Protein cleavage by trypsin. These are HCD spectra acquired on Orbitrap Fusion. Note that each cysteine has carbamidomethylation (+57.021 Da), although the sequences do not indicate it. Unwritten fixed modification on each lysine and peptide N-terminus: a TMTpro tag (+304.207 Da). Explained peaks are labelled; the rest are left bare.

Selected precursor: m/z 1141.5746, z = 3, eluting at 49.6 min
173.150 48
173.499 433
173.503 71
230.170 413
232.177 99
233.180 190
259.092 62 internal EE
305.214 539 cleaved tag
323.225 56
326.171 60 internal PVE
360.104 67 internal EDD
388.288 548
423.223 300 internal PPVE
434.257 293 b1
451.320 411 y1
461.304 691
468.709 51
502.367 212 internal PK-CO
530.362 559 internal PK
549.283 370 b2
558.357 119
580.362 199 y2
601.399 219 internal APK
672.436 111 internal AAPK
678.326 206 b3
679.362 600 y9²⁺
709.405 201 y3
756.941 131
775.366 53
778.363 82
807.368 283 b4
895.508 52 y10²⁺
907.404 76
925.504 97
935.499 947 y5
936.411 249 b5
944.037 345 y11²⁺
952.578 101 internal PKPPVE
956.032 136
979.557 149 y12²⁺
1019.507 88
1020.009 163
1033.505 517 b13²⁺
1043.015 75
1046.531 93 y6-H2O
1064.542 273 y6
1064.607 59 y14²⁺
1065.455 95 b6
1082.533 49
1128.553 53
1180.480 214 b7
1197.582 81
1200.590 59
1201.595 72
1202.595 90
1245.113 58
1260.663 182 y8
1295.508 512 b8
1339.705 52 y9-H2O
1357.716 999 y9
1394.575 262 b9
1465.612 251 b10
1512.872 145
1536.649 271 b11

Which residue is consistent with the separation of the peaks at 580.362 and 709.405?
Measured gap 129.043 versus residue mass 129.043: a match to glutamate (E).

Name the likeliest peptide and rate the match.
EDEEEEDDVAAPKPPVEPEEEK (0.99)

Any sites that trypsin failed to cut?
There are none.